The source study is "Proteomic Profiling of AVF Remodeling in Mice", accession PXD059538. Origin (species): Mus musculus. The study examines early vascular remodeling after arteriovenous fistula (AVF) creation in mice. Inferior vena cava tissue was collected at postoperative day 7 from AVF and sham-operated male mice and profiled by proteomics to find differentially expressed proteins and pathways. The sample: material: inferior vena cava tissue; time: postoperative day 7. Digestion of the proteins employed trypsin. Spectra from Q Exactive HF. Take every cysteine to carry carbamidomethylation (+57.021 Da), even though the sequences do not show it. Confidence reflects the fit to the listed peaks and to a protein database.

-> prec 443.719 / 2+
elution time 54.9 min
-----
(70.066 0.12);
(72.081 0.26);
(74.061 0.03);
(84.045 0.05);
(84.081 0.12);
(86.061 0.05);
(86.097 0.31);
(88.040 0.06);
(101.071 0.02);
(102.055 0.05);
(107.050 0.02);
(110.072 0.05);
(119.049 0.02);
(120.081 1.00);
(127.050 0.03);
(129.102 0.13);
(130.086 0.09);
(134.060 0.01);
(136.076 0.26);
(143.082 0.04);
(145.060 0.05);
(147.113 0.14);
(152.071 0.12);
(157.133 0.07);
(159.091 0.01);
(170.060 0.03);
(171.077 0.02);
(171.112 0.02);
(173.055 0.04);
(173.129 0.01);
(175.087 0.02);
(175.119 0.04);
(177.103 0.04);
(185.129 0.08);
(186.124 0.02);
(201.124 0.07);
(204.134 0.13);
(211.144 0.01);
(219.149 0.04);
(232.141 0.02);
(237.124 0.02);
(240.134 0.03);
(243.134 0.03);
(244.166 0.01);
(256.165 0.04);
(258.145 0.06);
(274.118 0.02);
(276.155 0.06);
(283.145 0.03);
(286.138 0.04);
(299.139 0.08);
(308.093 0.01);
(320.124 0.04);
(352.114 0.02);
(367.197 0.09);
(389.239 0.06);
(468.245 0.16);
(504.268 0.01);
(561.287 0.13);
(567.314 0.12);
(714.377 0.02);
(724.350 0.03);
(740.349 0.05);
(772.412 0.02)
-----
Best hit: DGFVTYGK
Certainty: 99%
Calculated mass: 885.4232 Da
Cleavages seen: 6 of 7
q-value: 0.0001
Observed mass: 885.423 Da
Order not fixed by the main ion series: D1-G2
Fragment matches: 72.08 is imm(V), 74.06 is imm(T), 84.08 is imm(K-NH3), 88.04 is a1, 120.08 is imm(F), 129.10 is y1-H2O, 130.09 is y1-NH3, 136.08 is imm(Y), 145.06 is a2, 147.11 is y1, 173.06 is b2, 173.13 is int VT-CO, 186.12 is y2-H2O, 201.12 is int VT, 204.13 is y2, 320.12 is b3, 367.20 is y3, 468.25 is y4, 567.31 is y5, 714.38 is y6